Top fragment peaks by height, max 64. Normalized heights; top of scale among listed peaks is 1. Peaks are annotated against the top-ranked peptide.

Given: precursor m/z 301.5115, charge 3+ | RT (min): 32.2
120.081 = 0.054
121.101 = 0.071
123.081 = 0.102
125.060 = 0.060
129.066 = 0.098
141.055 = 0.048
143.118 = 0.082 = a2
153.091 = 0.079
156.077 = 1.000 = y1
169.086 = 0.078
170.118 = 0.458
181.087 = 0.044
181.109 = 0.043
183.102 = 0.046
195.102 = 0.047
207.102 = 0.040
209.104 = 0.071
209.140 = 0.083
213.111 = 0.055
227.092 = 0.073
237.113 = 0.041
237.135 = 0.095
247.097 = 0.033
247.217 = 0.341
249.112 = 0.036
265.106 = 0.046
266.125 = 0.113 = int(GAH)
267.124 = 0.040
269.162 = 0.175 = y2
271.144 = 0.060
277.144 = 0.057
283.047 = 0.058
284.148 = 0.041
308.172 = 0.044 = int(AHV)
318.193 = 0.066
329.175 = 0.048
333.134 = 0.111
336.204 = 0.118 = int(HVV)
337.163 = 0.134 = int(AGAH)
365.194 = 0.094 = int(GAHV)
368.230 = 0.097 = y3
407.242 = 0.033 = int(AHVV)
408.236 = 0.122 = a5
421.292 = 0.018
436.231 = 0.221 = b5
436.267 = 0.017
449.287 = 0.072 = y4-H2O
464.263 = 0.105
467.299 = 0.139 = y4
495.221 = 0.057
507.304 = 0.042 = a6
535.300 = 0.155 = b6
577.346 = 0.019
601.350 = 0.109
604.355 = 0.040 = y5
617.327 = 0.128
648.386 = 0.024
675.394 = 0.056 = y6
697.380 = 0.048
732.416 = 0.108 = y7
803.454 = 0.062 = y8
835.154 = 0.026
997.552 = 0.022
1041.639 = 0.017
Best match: VAGAHVVIH
Probability: 99%
Elemental formula: C41H67N13O10
Calculated mass: 901.5134 Da
Precursor error: -0.8 ppm
Explained intensity: 48%
Bond coverage: 8 of 8
Order not shown by the fragments: none

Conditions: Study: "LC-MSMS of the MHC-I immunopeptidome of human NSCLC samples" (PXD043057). The material is from Homo sapiens. The sample: material: lung tumor tissue; clinical group: non-small cell lung carcinoma; extract: MHC class I immunoprecipitation (W6/32), eluted peptides. No protease step here; the peptides were measured undigested. Spectra from orbitrap.